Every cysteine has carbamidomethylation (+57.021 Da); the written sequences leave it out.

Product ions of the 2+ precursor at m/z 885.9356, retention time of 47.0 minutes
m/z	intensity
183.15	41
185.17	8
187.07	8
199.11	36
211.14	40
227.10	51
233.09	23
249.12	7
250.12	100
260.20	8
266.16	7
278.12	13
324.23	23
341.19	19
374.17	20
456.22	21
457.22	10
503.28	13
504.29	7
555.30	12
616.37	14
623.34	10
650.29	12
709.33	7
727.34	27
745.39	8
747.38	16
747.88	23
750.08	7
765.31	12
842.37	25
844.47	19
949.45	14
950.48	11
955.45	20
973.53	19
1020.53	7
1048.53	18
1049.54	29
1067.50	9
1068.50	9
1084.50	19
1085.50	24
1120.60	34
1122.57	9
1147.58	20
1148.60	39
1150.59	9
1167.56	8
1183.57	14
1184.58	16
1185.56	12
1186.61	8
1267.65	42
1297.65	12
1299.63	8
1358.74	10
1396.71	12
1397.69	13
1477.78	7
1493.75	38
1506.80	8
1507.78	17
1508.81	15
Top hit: NYPEFFEDILNEIK - 99%
Monoisotopic mass: 1769.8512 Da; Bond coverage: 9 of 13; Neutral mass: 1769.857 Da
Assigned peaks: a2 = 250.12, y10 = 1267.65, y12 = 1493.75, y9 = 1120.60, y12(2+) M+1 = 747.88, internal PEF = 374.17, y7 = 844.47, y8 = 973.53, y12(2+) = 747.38, y5 = 616.37, b2 = 278.12, y4 = 503.28, y11 = 1396.71, internal PEFFE = 650.29, internal PEFFED = 765.31, y2 = 260.20

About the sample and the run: The study characterises S-adenosylmethionine synthetase (PfSAMS) of Plasmodium falciparum with a conditional knockdown and proximity-dependent biotin identification (BioID). Parasite lines expressing PfSAMS fused to GFP-BirA were biotin-labelled, and biotinylated proteins from schizonts or gametocytes were enriched on streptavidin and compared with controls to define the PfSAMS interaction network. Sample details: organism: Plasmodium falciparum; strain: NF54; extract: streptavidin pull-down of biotinylated proteins; method: nanoLC-MS/MS Orbitrap Exploris 480 DDA positive mode. Protein digestion was performed with trypsin. Frag. method: HCD.